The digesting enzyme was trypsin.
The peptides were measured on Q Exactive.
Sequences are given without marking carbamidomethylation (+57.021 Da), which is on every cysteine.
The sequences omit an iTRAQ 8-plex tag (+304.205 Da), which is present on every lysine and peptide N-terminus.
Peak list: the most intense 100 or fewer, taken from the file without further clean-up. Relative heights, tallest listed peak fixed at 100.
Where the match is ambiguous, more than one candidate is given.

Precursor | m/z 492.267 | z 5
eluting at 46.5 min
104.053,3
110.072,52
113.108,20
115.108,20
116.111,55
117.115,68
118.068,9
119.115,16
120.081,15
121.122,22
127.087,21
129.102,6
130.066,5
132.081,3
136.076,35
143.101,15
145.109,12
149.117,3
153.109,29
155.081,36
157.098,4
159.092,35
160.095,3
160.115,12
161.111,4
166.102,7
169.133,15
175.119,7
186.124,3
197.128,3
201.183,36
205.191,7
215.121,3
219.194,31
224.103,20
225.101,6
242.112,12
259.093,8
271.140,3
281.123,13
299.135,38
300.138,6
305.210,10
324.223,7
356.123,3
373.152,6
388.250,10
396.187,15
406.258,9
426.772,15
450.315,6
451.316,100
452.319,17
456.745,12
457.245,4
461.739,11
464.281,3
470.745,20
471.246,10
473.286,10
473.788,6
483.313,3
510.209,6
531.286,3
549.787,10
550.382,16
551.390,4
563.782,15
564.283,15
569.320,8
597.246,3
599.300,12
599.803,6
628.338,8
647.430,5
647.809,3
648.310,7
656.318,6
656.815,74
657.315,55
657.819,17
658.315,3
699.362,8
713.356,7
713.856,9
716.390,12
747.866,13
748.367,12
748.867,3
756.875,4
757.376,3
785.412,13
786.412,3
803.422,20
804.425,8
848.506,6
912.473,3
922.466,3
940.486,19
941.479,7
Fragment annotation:
| m/z | ion |
|---|---|
| 110.072 | imm(H) |
| 113.108 | reporter ion |
| 115.108 | reporter ion |
| 116.111 | reporter ion |
| 117.115 | reporter ion |
| 119.115 | reporter ion |
| 121.122 | reporter ion |
| 127.087 | PG-CO internal |
| 136.076 | imm(Y) |
| 155.081 | PG internal |
| 159.092 | imm(W) |
| 160.095 | imm(W) M+1 |
| 169.133 | PV-CO internal |
| 197.128 | PV internal |
| 224.103 | SPG-H2O internal |
| 242.112 | SPG internal |
| 299.135 | PGSG internal |
| 300.138 | PGSG internal M+1 |
| 305.210 | tag ion |
| 324.223 | y3++ |
| 373.152 | WAD internal |
| 396.187 | PGSGP internal |
| 406.258 | b1 |
| 451.316 | y1 |
| 452.319 | y1 M+1 |
| 461.739 | b5-H2O++ |
| 464.281 | y7-H2O++ |
| 470.745 | b5++ |
| 471.246 | b5++ M+1 |
| 473.286 | y7++ |
| 473.788 | y7++ M+1 |
| 510.209 | HWAD internal |
| 550.382 | y2 |
| 551.390 | y2 M+1 |
| 563.782 | b6++ |
| 564.283 | b6++ M+1 |
| 569.320 | b2 |
| 599.300 | b7++ |
| 599.803 | b7++ M+1 |
| 647.430 | y3 |
| 647.809 | b8-H2O++ |
| 656.815 | b8++ |
| 657.315 | b8++ M+1 |
| 657.819 | b8++ M+2 |
| 658.315 | b8++ M+3 |
| 713.356 | b9++ |
| 713.856 | b9++ M+1 |
| 716.390 | b3 |
| 747.866 | b10-H2O++ |
| 748.367 | b10-H2O++ M+1 |
| 748.867 | b10-H2O++ M+2 |
| 756.875 | b10++ |
| 757.376 | b10++ M+1 |
| 785.412 | b4-H2O |
| 786.412 | b4-H2O M+1 |
| 803.422 | b4 |
| 804.425 | b4 M+1 |
| 848.506 | y6 |
| 922.466 | b5-H2O |
| 940.486 | b5 |
Peptide call: TYFSHWADLSPGSGPVK
Estimated confidence: confident
Mods: only the fixed ones
Elemental formula: C100[13C]14H169N27[15N]2O31
Calculated monoisotopic mass: 2456.2950 Da
Matched intensity: 75%
Bond coverage: 14 of 16
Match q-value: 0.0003
Protein: Hemoglobin subunit alpha (Q8JH84)
Location: 42-58
Protein's organism: Ctenopharyngodon idella
Order not shown by the fragments: G12-G14